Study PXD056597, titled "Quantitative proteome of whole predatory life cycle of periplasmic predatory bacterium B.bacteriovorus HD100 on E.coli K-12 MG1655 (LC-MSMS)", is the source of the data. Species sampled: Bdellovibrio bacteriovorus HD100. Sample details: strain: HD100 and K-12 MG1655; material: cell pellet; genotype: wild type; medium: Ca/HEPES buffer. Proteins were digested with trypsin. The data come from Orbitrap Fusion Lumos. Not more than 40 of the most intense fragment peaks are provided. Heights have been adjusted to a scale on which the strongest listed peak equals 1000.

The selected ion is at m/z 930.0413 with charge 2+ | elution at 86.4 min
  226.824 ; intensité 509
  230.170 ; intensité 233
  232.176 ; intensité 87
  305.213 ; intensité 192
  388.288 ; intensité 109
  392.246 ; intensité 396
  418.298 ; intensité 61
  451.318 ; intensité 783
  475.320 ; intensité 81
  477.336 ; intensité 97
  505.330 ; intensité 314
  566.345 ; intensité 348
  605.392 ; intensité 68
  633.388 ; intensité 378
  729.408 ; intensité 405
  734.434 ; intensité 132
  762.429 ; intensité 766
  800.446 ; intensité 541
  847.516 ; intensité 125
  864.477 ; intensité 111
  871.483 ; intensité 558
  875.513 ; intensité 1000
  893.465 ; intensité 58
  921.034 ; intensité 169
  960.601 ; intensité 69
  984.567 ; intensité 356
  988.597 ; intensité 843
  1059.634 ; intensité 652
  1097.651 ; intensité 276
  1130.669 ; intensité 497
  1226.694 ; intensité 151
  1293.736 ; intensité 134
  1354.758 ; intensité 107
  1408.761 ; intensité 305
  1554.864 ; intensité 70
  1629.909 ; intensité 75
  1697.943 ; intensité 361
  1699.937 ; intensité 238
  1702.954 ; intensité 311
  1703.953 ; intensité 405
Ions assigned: 451.318 y1, 566.345 y2, 729.408 y3, 800.446 y4, 871.483 y5, 984.567 y6, 1097.651 y7, 1226.694 y8, 1354.758 y9, 392.246 b1, 505.330 b2, 633.388 b3, 762.429 b4, 875.513 b5, 988.597 b6, 1059.634 b7, 1130.669 b8, 1293.736 b9, 1408.761 b10, 477.336 a2, 605.392 a3, 734.434 a4, 847.516 a5, 960.601 a6, 921.034 precursor-H2O(2+), 305.213 tag ion
Candidate sequences: {"(+304.21)-SLQELLAAYDK(+304.21)": "99%"}
PTMs: a TMTpro tag on the N-terminus and a TMTpro tag on K11; Matched intensity: 78%; Bond coverage: 10 of 10; From protein: Putative inactivated Zn-dependent peptidase, PMBA ortholog (pmbA, Q6MPA0); Taxon: Bdellovibrio bacteriovorus